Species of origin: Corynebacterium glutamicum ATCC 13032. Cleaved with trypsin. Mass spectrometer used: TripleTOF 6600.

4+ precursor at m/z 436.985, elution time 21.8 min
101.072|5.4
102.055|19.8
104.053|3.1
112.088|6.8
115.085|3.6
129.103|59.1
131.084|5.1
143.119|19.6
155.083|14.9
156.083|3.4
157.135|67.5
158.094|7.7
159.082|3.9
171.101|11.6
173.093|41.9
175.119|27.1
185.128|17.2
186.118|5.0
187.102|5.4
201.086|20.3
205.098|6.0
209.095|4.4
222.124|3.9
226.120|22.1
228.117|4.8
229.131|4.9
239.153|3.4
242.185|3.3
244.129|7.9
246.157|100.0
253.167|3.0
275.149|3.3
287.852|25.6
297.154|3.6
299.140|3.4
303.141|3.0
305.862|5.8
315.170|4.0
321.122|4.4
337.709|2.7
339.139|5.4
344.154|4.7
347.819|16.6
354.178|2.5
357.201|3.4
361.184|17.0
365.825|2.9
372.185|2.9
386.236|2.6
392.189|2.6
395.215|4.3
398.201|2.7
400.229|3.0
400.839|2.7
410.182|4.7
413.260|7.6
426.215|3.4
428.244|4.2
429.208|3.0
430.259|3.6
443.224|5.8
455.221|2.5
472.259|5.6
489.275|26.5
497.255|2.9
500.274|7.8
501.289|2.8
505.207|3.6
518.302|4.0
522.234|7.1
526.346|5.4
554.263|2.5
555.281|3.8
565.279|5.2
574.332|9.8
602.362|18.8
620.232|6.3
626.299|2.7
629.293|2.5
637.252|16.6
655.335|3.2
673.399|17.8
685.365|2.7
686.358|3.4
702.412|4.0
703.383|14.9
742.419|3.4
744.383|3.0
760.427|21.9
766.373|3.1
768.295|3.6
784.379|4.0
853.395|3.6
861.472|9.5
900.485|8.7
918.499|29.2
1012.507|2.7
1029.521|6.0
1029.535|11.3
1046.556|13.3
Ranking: {"ALAEADKQGTSALKDAR": "confident"}
Share of listed intensity explained: 54%
Cleavages seen: 12 of 16
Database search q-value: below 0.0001
Precursor neutral mass: 1743.911 Da
Residues the ladder does not order: A1-L2, E4-K7
Explained peaks: 101.072 imm(Q), 102.055 imm(E), 112.088 imm(R-17), 157.135 a2, 158.094 y1-17, 173.093 int(AE-28), 175.119 y1, 185.128 b2, 201.086 int(AE), 229.131 y2-17, 242.185 int(LK), 244.129 int(DK), 246.157 y2, 344.154 y3-17, 361.184 y3, 372.185 int(DKQ), 429.208 int(DKQG), 443.224 int(ADKQ), 472.259 y4-17, 489.275 y4, 497.255 y14^3+, 602.362 y5, 673.399 y6, 742.419 y7-18, 760.427 y7, 861.472 y8, 900.485 y9-18, 918.499 y9, 1029.535 y10-17, 1046.556 y10